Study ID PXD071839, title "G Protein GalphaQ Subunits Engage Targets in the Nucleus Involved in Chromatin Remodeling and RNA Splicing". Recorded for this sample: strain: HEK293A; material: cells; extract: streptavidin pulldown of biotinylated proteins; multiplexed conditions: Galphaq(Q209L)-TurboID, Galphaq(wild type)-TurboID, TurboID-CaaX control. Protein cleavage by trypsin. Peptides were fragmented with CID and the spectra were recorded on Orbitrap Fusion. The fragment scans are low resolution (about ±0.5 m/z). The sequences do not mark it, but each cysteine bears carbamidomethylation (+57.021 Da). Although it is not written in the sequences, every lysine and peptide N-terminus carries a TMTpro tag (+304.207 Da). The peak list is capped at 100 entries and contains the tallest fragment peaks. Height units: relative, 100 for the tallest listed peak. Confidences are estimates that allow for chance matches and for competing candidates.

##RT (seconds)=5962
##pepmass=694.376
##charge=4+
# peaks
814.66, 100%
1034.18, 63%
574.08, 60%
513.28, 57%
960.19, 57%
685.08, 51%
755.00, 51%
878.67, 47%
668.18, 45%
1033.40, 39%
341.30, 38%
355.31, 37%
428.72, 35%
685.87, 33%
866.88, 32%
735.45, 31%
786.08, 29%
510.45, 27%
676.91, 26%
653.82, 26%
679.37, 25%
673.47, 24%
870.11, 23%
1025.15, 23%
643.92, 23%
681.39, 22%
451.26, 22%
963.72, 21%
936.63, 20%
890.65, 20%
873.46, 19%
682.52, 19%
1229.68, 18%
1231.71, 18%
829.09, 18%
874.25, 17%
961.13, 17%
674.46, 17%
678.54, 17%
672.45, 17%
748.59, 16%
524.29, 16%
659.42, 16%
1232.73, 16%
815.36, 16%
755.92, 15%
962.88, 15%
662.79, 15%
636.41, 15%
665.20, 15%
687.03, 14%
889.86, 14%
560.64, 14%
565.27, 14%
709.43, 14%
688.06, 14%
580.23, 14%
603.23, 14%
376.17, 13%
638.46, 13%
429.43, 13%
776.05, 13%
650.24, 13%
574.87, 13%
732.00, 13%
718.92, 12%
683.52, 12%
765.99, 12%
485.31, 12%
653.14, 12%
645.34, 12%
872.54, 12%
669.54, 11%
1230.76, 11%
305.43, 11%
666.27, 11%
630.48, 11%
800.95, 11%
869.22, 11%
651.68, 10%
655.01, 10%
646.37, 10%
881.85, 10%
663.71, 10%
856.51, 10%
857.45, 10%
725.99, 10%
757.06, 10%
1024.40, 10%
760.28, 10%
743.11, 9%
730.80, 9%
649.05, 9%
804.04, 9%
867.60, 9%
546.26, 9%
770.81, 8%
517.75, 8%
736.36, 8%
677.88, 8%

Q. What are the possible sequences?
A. AHPVFYQGTYSQALNDAKR
Probability correct: 99%

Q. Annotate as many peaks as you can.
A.
- b4²⁺, 355.31
- b1, 376.17
- b5²⁺, 428.72
- a2, 485.31
- b6²⁺, 510.45
- b2, 513.28
- y9²⁺ or b9²⁺, 653.82
- y3, 678.54
- b4, 709.43
- y17³⁺, 755.00
- y11²⁺, 786.08
- y12²⁺, 814.66
- b5, 856.51
- y13²⁺, 878.67
- y14²⁺, 960.19
- y15²⁺, 1033.40

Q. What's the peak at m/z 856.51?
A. m/z 856.51 is due to b5, that is, the first 5 residues (AHPVF), charge 1+.